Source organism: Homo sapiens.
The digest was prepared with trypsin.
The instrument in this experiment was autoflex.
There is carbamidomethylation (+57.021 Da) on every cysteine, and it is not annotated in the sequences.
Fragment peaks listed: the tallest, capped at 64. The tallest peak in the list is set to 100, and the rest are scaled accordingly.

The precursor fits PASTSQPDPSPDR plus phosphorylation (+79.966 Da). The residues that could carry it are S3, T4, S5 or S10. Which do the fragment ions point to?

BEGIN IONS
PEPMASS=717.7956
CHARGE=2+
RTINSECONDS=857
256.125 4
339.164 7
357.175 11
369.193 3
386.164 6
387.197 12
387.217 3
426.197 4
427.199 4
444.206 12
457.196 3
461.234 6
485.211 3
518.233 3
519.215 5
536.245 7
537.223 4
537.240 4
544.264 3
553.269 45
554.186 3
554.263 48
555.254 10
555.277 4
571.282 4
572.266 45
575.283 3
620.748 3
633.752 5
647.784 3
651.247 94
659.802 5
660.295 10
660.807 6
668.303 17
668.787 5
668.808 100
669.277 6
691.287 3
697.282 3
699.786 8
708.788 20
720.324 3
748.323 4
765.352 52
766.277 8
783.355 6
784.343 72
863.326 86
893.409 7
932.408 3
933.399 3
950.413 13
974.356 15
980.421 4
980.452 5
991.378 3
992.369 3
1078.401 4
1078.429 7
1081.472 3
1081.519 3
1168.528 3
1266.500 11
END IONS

Ion(s) y5 at 651.247, b8 at 784.343 and y7 at 863.326: match for S10, no match for S5. The signal assigned to y5 at 651.247, b8 at 784.343 and y7 at 863.326 is compatible with S10 and not with T4. There is a fit between y5 at 651.247, b8 at 784.343 and y7 at 863.326 and S10, and none between y5 at 651.247, b8 at 784.343 and y7 at 863.326 and S3. With the modification at S10, the peptide reads PASTSQPDPS[+79.9663]PDR.

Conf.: 99%
Matched peaks: y3 387.197; y5 651.247; y6 766.277; y7 863.326; y8 991.378; y9 1078.429; y11 1266.500; y11^2 633.752; y12^2 669.277; b3 256.125; b4 357.175; b5 444.206; b6 572.266; b8 784.343; y5-H3PO4 553.269; y6-H3PO4 668.303; y7-H3PO4 765.352; y8-H3PO4 893.409; y8-NH3 974.356; y9-H3PO4 980.452; y10-H3PO4 1081.472; y11-H3PO4 1168.528; b4-H2O 339.164; b5-H2O 426.197; b10-H3PO4 950.413; precursor-H3PO4^2 668.808; precursor-H2O^2 708.788